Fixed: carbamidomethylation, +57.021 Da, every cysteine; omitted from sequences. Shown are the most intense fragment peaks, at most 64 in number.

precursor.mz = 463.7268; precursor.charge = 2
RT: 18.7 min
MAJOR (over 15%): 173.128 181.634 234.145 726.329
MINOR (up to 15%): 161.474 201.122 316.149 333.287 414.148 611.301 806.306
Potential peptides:
* SIDFTESK: 0.75
Fragment matches: 173.128 a2 | 201.122 b2 | 234.145 y2 | 316.149 b3 | 611.301 y5 | 726.329 y6

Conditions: Taxonomy: Saccharomyces cerevisiae. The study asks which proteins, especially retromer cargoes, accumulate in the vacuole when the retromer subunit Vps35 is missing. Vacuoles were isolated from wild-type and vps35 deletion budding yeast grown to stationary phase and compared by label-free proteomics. The sample: strain: BY4741; material: isolated vacuoles; genotype: wild type; time: stationary phase. Protease used: trypsin. MS/MS on Orbitrap Eclipse, fragmentation by HCD.